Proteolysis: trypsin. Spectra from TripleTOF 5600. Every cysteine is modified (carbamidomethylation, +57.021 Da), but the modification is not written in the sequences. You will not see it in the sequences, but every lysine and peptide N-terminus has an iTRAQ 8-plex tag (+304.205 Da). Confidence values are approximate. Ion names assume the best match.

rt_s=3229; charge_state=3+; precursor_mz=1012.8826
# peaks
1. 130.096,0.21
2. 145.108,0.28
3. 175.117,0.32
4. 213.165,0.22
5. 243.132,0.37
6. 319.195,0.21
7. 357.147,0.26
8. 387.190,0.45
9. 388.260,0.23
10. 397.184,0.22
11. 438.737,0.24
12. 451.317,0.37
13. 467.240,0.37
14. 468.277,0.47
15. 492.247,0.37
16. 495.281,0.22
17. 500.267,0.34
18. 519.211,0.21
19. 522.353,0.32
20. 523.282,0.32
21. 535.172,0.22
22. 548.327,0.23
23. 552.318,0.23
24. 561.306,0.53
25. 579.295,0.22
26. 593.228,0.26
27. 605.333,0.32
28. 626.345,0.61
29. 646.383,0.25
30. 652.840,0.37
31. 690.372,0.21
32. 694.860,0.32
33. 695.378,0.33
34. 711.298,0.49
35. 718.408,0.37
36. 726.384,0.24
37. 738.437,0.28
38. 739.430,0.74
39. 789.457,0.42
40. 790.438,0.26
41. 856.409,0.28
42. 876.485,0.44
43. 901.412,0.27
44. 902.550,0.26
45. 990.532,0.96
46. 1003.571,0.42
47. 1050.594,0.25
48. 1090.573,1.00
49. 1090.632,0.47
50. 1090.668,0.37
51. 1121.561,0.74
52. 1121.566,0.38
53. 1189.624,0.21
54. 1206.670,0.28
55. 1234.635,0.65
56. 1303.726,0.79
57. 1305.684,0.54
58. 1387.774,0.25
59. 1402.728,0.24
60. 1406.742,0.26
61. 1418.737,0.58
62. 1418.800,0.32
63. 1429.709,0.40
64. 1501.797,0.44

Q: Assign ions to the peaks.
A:
175.12 y1+ +R
492.25 y4+ +STE
605.33 y5+ +I
718.41 y6+ +L
789.46 y7+ +A
1003.57 y9+ +TL
1090.63 y10+ +S
1303.73 y12+ +NV
1418.74 y13+ +D
468.28 b1+ +Y
626.35 b3+ +GT
739.43 b4+ +L
876.49 b5+ +H
990.53 b7+ +GG
1121.57 b8+ +M
1234.64 b9+ +I
1305.68 b10+ +A
1406.74 b11+ +T
694.86 b11-H2O++
1501.80 b12-H2O+

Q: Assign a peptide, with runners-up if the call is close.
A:
  YGTLHGGMIATLVDNVSTLALISTER	99%

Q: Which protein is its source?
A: Thioesterase domain-containing protein (ACOT13, A0ABI7ZDU6), residues 52 to 77.

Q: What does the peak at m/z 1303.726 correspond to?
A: The ion at m/z 1303.726 is y12+, corresponding to the last 12 residues (NVSTLALISTER), charge 1+.